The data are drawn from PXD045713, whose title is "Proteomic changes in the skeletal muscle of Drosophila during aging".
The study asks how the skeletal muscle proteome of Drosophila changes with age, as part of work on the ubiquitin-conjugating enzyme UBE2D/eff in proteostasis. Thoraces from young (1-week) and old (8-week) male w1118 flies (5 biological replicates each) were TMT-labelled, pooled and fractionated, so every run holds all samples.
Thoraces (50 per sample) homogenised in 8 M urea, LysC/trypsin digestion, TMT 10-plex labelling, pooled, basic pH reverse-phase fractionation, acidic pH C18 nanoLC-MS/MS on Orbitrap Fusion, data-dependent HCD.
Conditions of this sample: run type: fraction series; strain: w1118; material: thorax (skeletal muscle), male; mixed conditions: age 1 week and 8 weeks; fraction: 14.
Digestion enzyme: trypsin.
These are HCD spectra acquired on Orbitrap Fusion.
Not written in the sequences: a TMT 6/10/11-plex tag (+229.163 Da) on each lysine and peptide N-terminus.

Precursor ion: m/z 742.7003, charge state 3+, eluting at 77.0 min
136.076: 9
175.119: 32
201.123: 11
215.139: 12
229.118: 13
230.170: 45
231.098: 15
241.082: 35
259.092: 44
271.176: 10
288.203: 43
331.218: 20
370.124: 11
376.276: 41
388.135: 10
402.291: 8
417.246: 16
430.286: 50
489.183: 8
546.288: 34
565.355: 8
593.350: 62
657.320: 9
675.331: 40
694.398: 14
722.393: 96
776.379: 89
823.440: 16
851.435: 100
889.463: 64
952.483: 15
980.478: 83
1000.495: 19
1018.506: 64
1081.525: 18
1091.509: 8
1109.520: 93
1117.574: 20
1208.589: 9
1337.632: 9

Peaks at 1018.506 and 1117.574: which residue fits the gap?
The interval measures 99.068 and matches valine (V), residue mass 99.068.

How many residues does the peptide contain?
Its length is 16 residues.

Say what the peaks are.
175.119 [y1 +R]; 288.203 [y2 +I]; 417.246 [y3 +E]; 546.288 [y4 +E]; 675.331 [y5 +E]; 776.379 [y6 +T]; 889.463 [y7 +L]; 1018.506 [y8 +E]; 1117.574 [y9 +V]; 331.218 [b1 +T]; 430.286 [b2 +V]; 593.350 [b3 +Y]; 722.393 [b4 +E]; 851.435 [b5 +E]; 980.478 [b6 +E]; 1109.520 [b7 +E]; 1208.589 [b8 +V]; 1337.632 [b9 +E]; 271.176 [y2-NH3]; 657.320 [y5-H2O]; 1000.495 [y8-H2O]; 1091.509 [b7-H2O]; 402.291 [a2]; 565.355 [a3]; 694.398 [a4]; 823.440 [a5]; 952.483 [a6]; 1081.525 [a7]; 201.123 [int EV-CO]; 215.139 [int LT]; 229.118 [int EV]; 231.098 [int TE]; 241.082 [int EE-H2O]; 259.092 [int EE]; 370.124 [int EEE-H2O]; 388.135 [int EEE]; 489.183 [int TEEE]; 136.076 [imm. Y]; 230.170 [tag ion]

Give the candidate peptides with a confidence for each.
{"TVYEEEEVELTEEEIR": "secure"}